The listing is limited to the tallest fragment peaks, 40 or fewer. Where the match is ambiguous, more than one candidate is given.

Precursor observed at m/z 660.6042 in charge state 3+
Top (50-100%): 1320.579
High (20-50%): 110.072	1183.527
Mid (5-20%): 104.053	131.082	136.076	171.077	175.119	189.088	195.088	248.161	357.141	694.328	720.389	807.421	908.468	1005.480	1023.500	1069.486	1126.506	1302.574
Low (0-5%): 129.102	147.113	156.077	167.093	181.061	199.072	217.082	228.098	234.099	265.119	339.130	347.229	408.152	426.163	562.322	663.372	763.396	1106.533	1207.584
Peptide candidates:
- ESGTSGC[Carbamidomethyl]M[Oxidation]MDTSGTNTVTK	toss-up, 55%
- ESGTSGC[Carbamidomethyl]MM[Oxidation]DTSGTNTVTK	toss-up, 40%
Species: Trypanosoma brucei | Observed mass: 1978.791 Da
Peak annotations (top candidate): imm M 104.05 | y1-H2O 129.10 | y1 147.11 | a2 189.09 | b2-H2O 199.07 | b2 217.08 | y2 248.16 | y3 347.23 | b4-H2O 357.14 | y5 562.32 | y6 663.37 | y7 720.39 | y8 807.42 | y9 908.47 | y10-H2O 1005.48 | y10 1023.50

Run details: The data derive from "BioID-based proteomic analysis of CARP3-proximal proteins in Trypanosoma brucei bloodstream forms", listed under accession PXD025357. The sample was taken from Trypanosoma brucei. Recorded for this sample: material: cells; time: bloodstream form. Enzymatic digestion was performed using trypsin. Data acquired on Q Exactive. Note that fragments of known charge are reported as if singly charged.